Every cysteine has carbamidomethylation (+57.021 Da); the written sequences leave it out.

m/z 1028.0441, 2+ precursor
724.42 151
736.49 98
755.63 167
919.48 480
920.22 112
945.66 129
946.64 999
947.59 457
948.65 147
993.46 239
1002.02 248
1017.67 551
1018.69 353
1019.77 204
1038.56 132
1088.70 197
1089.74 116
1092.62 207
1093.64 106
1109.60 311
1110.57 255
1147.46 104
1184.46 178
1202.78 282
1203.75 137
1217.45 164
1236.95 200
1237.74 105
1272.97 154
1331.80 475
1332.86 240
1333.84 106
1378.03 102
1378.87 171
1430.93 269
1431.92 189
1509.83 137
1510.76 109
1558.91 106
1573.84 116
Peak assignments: 736.49: y6, 946.64: y8 +PL, 1017.67: y9 +A, 1088.70: y10 +A, 1202.78: y11 +N, 1331.80: y12 +E, 1430.93: y13 +V, 1558.91: y14 +Q, 724.42: b6, 1038.56: b9 +ENA, 1109.60: b10 +A, 1092.62: b10-NH3, 947.59: y8 M+1, 1018.69: y9 M+1, 1089.74: y10 M+1, 1093.64: b10-NH3 M+1, 1110.57: b10 M+1, 1203.75: y11 M+1, 1332.86: y12 M+1, 1431.92: y13 M+1
Call: IYGYQVENAAPLYAEILK
Certainty: 90%
Mods: none | Elemental formula: C97H147N21O28 | Error: +0.6 ppm | Bond coverage: 8 of 17 | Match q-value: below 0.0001 | Source protein: Protein-tyrosine-phosphatase (B2M23_08665, A0AAC9W364) | Position in protein: 176-193 | Observed mass: 2054.074 Da

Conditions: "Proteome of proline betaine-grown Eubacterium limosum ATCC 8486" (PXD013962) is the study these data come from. Biological source: Eubacterium limosum. The sample: strain: ATCC 8486; material: cells; medium: defined medium with 50 mM proline betaine; treatment: growth substrate proline betaine. Proteolysis was carried out with trypsin. What were the spectra measured on? Orbitrap Fusion. Fragment masses are of low resolution, good to about 0.5 m/z.